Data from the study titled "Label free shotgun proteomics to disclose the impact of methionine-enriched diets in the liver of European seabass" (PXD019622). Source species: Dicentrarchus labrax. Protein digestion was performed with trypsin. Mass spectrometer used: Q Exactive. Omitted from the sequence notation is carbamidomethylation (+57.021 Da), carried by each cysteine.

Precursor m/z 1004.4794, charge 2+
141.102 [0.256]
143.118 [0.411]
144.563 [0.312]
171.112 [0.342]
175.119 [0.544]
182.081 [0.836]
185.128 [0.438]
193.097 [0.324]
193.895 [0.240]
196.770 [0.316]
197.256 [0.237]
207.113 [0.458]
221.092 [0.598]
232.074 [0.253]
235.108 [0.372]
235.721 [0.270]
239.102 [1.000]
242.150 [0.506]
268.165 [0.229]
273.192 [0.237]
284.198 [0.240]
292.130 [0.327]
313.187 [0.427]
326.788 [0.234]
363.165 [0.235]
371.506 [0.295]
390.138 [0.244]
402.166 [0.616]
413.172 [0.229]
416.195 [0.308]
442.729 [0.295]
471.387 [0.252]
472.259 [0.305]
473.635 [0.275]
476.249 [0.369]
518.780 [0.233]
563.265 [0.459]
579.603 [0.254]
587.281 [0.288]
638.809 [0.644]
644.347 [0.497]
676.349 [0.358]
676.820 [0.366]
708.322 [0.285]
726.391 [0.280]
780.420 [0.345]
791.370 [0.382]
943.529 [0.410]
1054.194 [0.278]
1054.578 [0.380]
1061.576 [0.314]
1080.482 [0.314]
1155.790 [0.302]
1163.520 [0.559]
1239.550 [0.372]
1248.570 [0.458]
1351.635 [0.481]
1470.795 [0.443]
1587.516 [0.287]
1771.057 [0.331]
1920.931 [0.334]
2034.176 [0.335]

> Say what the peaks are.
182.081	y1 +Y
239.102	y2 +G
402.166	y3 +Y
185.128	b2 +LA
416.195	b4 +AC
563.265	b5 +F
676.349	b6 +L
791.370	b7 +D
1080.482	b10 +SMA
1351.635	b13 +TLG
221.092	y2-H2O
1163.520	b11-H2O
242.150	internal-GLA
284.198	internal-LGL
292.130	internal-AYG
313.187	internal-GLAA
363.165	internal-AAYG

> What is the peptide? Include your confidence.
LAACFLDSMATLGLAAYGY - 0.99

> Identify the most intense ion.
The peak at m/z 239.102 is y2: the last 2 residues (GY), charge 1+.